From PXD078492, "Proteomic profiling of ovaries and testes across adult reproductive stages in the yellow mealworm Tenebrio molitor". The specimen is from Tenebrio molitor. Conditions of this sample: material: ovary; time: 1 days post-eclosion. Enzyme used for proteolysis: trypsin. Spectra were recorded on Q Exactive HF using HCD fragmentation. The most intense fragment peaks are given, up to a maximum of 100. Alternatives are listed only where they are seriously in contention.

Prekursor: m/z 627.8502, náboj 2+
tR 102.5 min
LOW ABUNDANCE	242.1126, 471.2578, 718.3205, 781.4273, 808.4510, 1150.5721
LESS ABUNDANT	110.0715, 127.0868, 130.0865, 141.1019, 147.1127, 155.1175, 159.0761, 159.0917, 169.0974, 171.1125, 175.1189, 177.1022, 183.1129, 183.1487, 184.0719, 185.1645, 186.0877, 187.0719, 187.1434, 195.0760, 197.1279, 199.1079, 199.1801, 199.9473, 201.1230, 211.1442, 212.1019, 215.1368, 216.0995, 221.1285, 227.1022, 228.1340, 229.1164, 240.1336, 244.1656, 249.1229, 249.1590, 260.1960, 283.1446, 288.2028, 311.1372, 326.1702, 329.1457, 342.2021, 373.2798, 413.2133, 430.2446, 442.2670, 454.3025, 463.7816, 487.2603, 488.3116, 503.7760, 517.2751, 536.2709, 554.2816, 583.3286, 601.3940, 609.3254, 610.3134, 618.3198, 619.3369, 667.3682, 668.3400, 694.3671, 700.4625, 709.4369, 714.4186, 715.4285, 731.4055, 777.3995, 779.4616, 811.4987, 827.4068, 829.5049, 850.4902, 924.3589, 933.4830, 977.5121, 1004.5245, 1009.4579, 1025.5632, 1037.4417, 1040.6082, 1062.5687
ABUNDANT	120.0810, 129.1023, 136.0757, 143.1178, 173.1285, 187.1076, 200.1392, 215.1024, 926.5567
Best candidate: DVNPEVLDIIK
How sure: confident, 99%
Next best: n/a
Mods: none
Calculated mass: 1253.6867 Da
Intensity explained: 34%
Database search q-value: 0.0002
From protein: Enoyl-CoA hydratase (GEV33_006393, A0A8J6LEB6)
Location: 379-389
Residues whose order the peaks leave open: D1-V2
Identified fragments:
| m/z | ion |
|---|---|
| 129.1023 | y1-H2O |
| 130.0865 | y1-NH3 |
| 147.1127 | y1 |
| 187.1076 | a2 |
| 215.1024 | b2 |
| 260.1960 | y2 |
| 311.1372 | b3-H2O |
| 326.1702 | internal PEV |
| 329.1457 | b3 |
| 342.2021 | internal EVL |
| 373.2798 | y3 |
| 463.7816 | y8++ |
| 488.3116 | y4 |
| 554.2816 | internal PEVLD |
| 601.3940 | y5 |
| 619.3369 | precursor-NH3++ |
| 667.3682 | internal PEVLDI |
| 700.4625 | y6 |
| 811.4987 | y7-H2O |
| 829.5049 | y7 |
| 926.5567 | y8 |
| 1040.6082 | y9 |